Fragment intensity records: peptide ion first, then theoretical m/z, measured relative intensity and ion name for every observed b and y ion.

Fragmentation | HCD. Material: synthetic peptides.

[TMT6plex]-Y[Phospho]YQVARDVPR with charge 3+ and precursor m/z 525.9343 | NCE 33
175.119 (46.00)[y1] 272.172 (33.01)[y2] 321.688 (11.00)[y5 2+] 357.206 (31.01)[y6 2+] 371.240 (99.02)[y3] 406.741 (18.99)[y7 2+] 473.200 (16.00)[b1] 486.267 (32.01)[y4] 545.768 (16.00)[b6 2+] 552.301 (8.00)[y9 2+]
603.281 (100.00)[b7 2+] 636.263 (24.00)[b2] 652.816 (41.99)[b8 2+] 701.342 (17.00)[b9 2+] 764.322 (50.00)[b3] 863.390 (22.00)[b4] 934.427 (9.00)[b5]

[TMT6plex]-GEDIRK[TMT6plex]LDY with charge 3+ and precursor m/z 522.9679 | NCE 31
182.081 (1.00)[y1] 416.234 (1.00)[b2] 518.821 (100.00)[y6 2+] 531.261 (62.01)[b3] 767.450 (1.00)[y4]

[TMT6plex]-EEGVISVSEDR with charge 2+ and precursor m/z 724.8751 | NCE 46
175.119 (100.00)[y1] 290.146 (35.01)[y2] 359.213 (32.01)[b1] 419.188 (3.00)[y3] 488.255 (24.00)[b2] 506.221 (7.00)[y4] 545.277 (68.99)[b3] 605.289 (4.00)[y5] 644.345 (64.99)[b4] 692.321 (6.00)[y6]
757.429 (17.00)[b5] 805.405 (4.00)[y7] 844.461 (10.00)[b6] 904.473 (1.00)[y8] 961.495 (6.00)[y9] 1090.537 (3.00)[y10]

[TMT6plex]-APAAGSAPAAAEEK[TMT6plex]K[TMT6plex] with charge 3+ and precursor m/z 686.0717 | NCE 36
301.207 (100.00)[b1] 367.270 (14.00)[y2 2+] 376.276 (11.00)[y1] 398.260 (2.00)[b2] 431.792 (14.00)[y3 2+] 469.297 (6.00)[b3] 496.313 (5.00)[y4 2+] 531.832 (7.00)[y5 2+] 540.334 (6.00)[b4] 567.350 (6.00)[y6 2+]
597.356 (4.00)[b5] 602.869 (1.00)[y7 2+] 651.395 (36.01)[y8 2+] 684.388 (7.00)[b6] 686.914 (6.00)[y9 2+] 730.430 (3.00)[y10 2+] 733.534 (3.00)[y2] 755.425 (12.00)[b7] 758.940 (9.00)[y11 2+] 794.459 (8.00)[y12 2+]
829.978 (3.00)[y13 2+] 840.970 (2.00)[b14 2+] 862.576 (3.00)[y3] 878.504 (39.99)[y14 2+] 923.515 (1.00)[b9] 991.619 (3.00)[y4] 994.552 (1.00)[b10] 1062.656 (3.00)[y5] 1133.693 (1.00)[y6] 1301.783 (2.00)[y8]

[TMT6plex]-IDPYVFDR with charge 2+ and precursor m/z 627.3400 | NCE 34
175.119 (52.98)[y1] 290.146 (2.00)[y2] 343.254 (13.00)[b1] 437.214 (2.00)[y3] 458.281 (100.00)[b2] 536.283 (1.00)[y4] 555.334 (4.00)[b3] 718.397 (11.00)[b4] 796.399 (71.00)[y6] 817.466 (10.00)[b5]
911.426 (4.00)[y7] 964.534 (2.00)[b6] 1079.561 (9.00)[b7]

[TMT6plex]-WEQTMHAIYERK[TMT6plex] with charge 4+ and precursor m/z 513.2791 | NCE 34
266.692 (6.00)[y2 2+] 376.276 (11.00)[y1] 382.559 (38.99)[y7 3+] 412.745 (4.00)[y4 2+] 416.250 (7.00)[b1] 426.239 (5.00)[y8 3+] 459.922 (2.00)[y9 3+] 469.287 (18.99)[y5 2+] 504.806 (91.02)[y6 2+] 521.753 (10.00)[b6 2+]
532.377 (1.00)[y2] 545.292 (24.00)[b2] 557.271 (9.00)[b7 2+] 558.947 (2.00)[b11 3+] 573.335 (100.00)[y7 2+] 613.813 (4.00)[b8 2+] 638.855 (27.00)[y8 2+] 661.419 (2.00)[y3] 673.351 (17.00)[b3] 689.379 (14.00)[y9 2+]
753.408 (3.00)[y10 2+] 774.398 (22.00)[b4] 817.930 (3.00)[y11 2+] 905.439 (11.00)[b5]

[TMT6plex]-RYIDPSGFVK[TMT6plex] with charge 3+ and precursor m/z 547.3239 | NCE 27
376.276 (4.00)[y1] 389.226 (100.00)[b4 2+] 432.263 (1.00)[y6 2+] 475.344 (2.00)[y2] 481.269 (1.00)[b6 2+] 583.314 (2.00)[b8 2+] 679.434 (1.00)[y4] 863.519 (17.00)[y6]

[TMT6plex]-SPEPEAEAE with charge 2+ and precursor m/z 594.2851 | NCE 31
148.060 (39.99)[y1] 219.098 (66.99)[y2] 317.202 (11.00)[b1] 348.140 (3.00)[y3] 543.298 (100.00)[b3] 640.350 (4.00)[b4] 645.273 (5.00)[y6] 769.393 (72.02)[b5] 840.430 (48.00)[b6] 969.473 (50.98)[b7]
1040.510 (5.00)[b8]

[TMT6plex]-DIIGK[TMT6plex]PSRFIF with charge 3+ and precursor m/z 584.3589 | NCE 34
166.086 (15.00)[y1] 279.170 (8.00)[y2] 345.197 (46.00)[b1] 458.281 (22.00)[b2] 493.326 (100.00)[b5 2+] 562.345 (3.00)[y7 2+] 571.365 (13.00)[b3] 582.340 (3.00)[y4] 585.368 (28.00)[b7 2+] 590.856 (20.00)[y8 2+]
628.387 (3.00)[b4] 647.398 (24.00)[y9 2+] 663.419 (3.00)[b8 2+] 703.940 (56.98)[y10 2+] 766.425 (21.00)[y6] 1180.704 (4.00)[y8]

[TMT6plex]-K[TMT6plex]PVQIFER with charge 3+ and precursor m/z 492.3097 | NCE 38
175.119 (58.98)[y1] 226.119 (2.00)[y3 2+] 294.218 (49.00)[b1 2+] 304.162 (4.00)[y2] 342.744 (6.00)[b2 2+] 392.278 (29.00)[b3 2+] 444.751 (2.00)[y7 2+] 451.230 (10.00)[y3] 456.308 (100.00)[b4 2+] 512.850 (47.00)[b5 2+]
564.314 (11.00)[y4] 586.384 (17.00)[b6 2+] 587.428 (14.00)[b1] 650.905 (20.00)[b7 2+] 692.373 (15.00)[y5] 791.441 (10.00)[y6] 888.494 (73.00)[y7] 911.608 (4.00)[b4]

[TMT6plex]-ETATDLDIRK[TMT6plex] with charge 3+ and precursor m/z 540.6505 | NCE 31
323.234 (100.00)[y3 2+] 359.213 (2.00)[b1] 376.276 (3.00)[y1] 437.290 (21.00)[y5 2+] 531.298 (1.00)[b3] 631.369 (2.00)[y9 2+] 632.345 (3.00)[b4] 747.372 (15.00)[b5] 860.456 (1.00)[b6] 975.483 (27.00)[b7]

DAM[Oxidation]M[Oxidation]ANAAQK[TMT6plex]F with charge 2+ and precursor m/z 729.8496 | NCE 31
187.071 (7.00)[b2] 334.107 (36.01)[b3] 481.142 (14.00)[b4] 523.344 (36.01)[y2] 552.179 (18.01)[b5] 636.818 (8.00)[y9 2+] 647.310 (10.00)[b10 2+] 651.403 (66.02)[y3] 722.440 (87.99)[y4] 737.259 (14.00)[b7]
793.477 (62.01)[y5] 907.520 (100.00)[y6] 978.557 (58.01)[y7] 1125.592 (23.00)[y8]

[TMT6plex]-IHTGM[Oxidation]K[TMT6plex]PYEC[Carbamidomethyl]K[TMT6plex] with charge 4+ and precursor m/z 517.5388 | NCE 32
240.660 (24.49)[b2 2+] 268.657 (12.24)[y2 2+] 291.184 (24.49)[b3 2+] 319.695 (38.77)[b4 2+] 343.254 (24.49)[b1] 376.276 (75.49)[y1] 381.563 (97.95)[b6 3+] 393.212 (34.69)[b5 2+] 413.914 (12.24)[b7 3+] 463.236 (81.64)[y5 2+]
468.269 (24.49)[b8 3+] 480.313 (63.28)[b2] 511.283 (46.95)[b9 3+] 529.947 (10.21)[y9 3+] 536.306 (100.00)[y2] 571.841 (67.33)[b6 2+] 581.361 (4.08)[b3] 641.865 (42.85)[y6 2+] 665.349 (75.49)[y3] 701.899 (8.16)[b8 2+]
715.383 (18.37)[y7 2+] 743.894 (26.54)[y8 2+] 766.421 (6.12)[b9 2+] 794.417 (8.16)[y9 2+] 828.412 (38.77)[y4] 925.465 (83.69)[y5]